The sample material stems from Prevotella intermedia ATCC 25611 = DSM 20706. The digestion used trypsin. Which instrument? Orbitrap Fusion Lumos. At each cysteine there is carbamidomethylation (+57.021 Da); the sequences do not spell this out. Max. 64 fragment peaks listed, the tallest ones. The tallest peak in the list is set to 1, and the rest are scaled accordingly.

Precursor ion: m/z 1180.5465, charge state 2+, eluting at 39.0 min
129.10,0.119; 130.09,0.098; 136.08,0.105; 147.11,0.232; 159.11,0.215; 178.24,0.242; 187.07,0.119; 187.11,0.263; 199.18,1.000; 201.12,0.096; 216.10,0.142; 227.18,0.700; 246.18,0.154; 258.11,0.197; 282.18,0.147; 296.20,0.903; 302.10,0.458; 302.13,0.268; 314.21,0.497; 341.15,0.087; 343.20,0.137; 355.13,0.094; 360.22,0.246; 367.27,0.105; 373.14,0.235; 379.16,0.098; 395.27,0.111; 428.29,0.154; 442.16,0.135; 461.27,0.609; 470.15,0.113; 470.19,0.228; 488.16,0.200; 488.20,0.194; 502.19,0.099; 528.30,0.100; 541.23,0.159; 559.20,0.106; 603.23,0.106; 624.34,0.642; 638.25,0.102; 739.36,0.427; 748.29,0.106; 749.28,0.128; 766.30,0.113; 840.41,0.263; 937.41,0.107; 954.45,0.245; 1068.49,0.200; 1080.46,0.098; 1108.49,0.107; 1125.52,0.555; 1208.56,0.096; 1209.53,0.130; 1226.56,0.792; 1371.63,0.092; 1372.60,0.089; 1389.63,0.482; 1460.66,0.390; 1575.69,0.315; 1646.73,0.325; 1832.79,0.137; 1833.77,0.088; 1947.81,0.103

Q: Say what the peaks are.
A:
199.18	a2+
296.20	b3-H2O+
1226.56	y11+
227.18	b2+
624.34	y5+
461.27	y4+
1125.52	y10+
314.21	b3+
1389.63	y12+
302.10	internal DGE
739.36	y6+
1460.66	y13+
1646.73	y15+
1575.69	y14+
302.13	internal SVD
187.11	internal SV
840.41	y7+
360.22	y3+
954.45	y8+
373.14	internal DGEA
147.11	y1+
159.11	internal SV-CO
1068.49	y9+
258.11	internal GEA
246.18	y2+
216.10	internal NT
1832.79	y17+
343.20	y3-NH3+
1209.53	y11-NH3+
129.10	y1-H2O+
187.07	internal GE
395.27	b4-H2O+
1108.49	y10-NH3+
136.08	imm. Y
1947.81	y18+
528.30	b5+
130.09	y1-NH3+
379.16	internal YTN
1208.56	y11-H2O+
201.12	internal IS
1372.60	y12-NH3+

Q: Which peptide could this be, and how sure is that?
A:
1. LISVDGEADAYTGNNTDYTNVK (near certain)

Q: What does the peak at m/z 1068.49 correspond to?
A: m/z: 1068.49 | Ion: y9+ | Description: the last 9 residues (NNTDYTNVK), charge 1+

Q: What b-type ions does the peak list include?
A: b2, b3 and b5.

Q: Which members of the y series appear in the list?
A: y1, y2, y3, y4, y5, y6, y7, y8, y9, y10, y11, y12, y13, y14, y15, y17 and y18.